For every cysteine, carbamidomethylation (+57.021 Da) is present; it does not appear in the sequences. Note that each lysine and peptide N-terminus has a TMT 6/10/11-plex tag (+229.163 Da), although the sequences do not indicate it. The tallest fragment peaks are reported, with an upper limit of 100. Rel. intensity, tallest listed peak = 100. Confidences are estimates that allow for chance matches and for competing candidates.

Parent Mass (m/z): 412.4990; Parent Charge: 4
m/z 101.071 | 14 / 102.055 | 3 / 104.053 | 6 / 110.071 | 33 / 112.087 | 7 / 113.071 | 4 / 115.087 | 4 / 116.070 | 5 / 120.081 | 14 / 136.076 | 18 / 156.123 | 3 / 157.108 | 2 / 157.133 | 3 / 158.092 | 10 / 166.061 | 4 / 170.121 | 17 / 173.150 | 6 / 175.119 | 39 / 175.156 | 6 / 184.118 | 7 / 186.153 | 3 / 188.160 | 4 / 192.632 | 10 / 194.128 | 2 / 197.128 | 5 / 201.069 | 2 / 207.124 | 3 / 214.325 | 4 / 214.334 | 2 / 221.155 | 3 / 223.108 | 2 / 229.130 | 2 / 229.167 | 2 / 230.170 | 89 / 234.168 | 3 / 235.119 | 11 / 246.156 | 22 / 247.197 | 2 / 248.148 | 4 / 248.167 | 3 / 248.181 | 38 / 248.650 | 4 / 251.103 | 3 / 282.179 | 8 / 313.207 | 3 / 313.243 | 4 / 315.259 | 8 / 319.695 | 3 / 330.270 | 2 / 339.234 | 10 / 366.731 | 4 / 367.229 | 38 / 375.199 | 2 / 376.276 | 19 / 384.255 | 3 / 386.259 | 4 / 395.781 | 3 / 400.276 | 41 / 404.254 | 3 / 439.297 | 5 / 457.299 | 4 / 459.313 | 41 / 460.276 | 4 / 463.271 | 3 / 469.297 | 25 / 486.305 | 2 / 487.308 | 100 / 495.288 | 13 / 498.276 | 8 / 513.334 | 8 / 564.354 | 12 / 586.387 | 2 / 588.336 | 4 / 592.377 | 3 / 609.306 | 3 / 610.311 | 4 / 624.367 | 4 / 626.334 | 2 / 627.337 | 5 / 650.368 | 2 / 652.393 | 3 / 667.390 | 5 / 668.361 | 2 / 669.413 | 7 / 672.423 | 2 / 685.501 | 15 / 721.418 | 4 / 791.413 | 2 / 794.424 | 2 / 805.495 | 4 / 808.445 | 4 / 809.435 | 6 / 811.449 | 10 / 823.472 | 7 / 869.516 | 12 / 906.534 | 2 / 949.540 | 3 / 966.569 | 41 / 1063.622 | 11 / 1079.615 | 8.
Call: LGSPPPHKEAR
Estimated confidence: 99%
Calculated monoisotopic mass: 1645.9670 Da
Matched intensity: 53%
Bond coverage: 9 of 10
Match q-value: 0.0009
Organism: Homo sapiens
Measured neutral mass: 1645.967 Da
What each peak is:
487.308 b3
230.170 cleaved tag
459.313 a3
966.569 y6
400.276 b2
175.119 y1
110.071 imm(H)
469.297 b3-H2O
246.156 y2
869.516 y5
235.119 internal PH
1063.622 y7
158.092 y1-NH3
315.259 a1
112.087 imm(R-NH3)
721.418 internal PHKE
366.731 y4^2+
624.367 internal HKE
207.124 internal PH-CO
102.055 imm(E)
949.540 y6-NH3
592.377 internal PHK
375.199 y3
157.108 y1-H2O
229.130 y2-NH3

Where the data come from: The sample under study is from Homo sapiens. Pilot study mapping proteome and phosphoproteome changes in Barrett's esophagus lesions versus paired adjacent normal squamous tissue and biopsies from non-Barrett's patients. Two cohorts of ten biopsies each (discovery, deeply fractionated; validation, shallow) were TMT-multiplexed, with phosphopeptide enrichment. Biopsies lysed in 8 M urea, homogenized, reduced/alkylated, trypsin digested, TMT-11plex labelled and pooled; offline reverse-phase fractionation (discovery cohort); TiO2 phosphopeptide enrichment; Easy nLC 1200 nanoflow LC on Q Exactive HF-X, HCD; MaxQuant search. Sample conditions: material: esophageal biopsy; multiplexed: Barrett's esophagus, paired adjacent normal and non-Barrett's control biopsies. Cleavage enzyme: trypsin. Instrument: Q Exactive HF-X. Charge deconvolution was applied to those fragments whose charge was readable.